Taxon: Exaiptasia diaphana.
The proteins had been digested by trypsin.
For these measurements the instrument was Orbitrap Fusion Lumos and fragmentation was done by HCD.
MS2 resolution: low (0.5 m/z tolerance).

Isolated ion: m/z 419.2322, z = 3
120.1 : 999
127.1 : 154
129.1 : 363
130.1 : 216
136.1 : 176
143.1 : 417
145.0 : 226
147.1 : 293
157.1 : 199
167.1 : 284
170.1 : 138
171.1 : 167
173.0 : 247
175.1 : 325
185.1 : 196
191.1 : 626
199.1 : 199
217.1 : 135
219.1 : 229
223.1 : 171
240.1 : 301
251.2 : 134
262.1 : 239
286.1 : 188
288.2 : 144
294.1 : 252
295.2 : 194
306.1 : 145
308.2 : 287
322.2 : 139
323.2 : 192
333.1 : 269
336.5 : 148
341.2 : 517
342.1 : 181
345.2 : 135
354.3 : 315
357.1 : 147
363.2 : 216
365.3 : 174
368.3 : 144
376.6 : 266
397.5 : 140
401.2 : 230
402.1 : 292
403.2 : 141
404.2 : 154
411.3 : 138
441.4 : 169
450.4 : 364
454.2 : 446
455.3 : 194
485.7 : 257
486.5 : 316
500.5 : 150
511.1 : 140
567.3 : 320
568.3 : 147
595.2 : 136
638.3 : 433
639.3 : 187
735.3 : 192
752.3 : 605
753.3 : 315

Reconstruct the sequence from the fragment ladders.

A neutral mass of 1254.675 Da follows from the precursor at m/z 419.2322 with charge 3+.

y-ion series, C-terminus onward, starting at 19.018 (water plus a proton):
y1 147.1: +128.1 = K/Q
y2 341.2: +194.1 = H(+57.02)
y3 454.2: +113.0 = L/I
y4 567.3: +113.1 = L/I
y5 638.3: +71.0 = A
y6 752.3: +114.0 = N
Interval from the last y ion to the full peptide (MH+): 503.4 = an unresolved gap

b-ion ladder, read starting at the N-terminus, from a single proton (1.007):
b2 173.0: +172.0 = a gap that could be A + T, or D + G
b3 286.1: +113.1 = L/I
b4 357.1: +71.0 = A

The complement of y 752.3 lies 147.3 from b 357.1: F

Reading, N- to C-terminus: [gap 172.0]LAFNALLH(cam)(K/Q) (unresolved stretches are given as masses). L stands for leucine or isoleucine, which have the same mass.

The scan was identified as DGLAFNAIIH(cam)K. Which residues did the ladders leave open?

The gap of 172.0 is DG, calculated 172.048.
Peptide mass: 1254.672 Da (calculated).

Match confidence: very likely
Ions assigned: 120.1 = Imm-F, 129.1 = y1-H2O, 145.0 = a2, 147.1 = y1, 173.0 = b2, 286.1 = b3, 341.2 = y2, 345.2 = b7^2+, 357.1 = b4, 450.4 = y7^2+, 454.2 = y3, 485.7 = y8^2+, 567.3 = y4, 568.3 = y4 M+1, 638.3 = y5, 639.3 = y5 M+1, 752.3 = y6, 753.3 = y6 M+1